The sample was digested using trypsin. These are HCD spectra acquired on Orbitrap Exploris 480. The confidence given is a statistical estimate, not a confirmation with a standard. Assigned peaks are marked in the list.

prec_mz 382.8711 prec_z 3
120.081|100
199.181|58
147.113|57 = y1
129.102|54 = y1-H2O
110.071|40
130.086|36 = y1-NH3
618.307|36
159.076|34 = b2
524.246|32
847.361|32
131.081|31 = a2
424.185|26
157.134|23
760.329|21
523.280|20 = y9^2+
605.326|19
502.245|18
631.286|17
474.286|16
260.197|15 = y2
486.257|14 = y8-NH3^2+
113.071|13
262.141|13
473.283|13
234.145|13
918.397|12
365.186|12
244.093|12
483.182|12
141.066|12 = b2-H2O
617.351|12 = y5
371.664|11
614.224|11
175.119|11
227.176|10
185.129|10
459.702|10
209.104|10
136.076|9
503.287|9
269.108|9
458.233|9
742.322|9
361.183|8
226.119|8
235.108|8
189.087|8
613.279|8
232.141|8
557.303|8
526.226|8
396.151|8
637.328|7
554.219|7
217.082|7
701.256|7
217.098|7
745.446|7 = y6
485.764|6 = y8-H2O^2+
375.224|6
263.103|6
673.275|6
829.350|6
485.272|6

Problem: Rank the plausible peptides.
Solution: TGENKDELLK
Certainty: almost certain
Probable second peptide in the scan: LLASEEHMSK [z=3] - b2 227.176, y2 234.145, y3 365.186, y4 502.245, y5 631.286, y6 760.329, y7 847.361, y8 918.397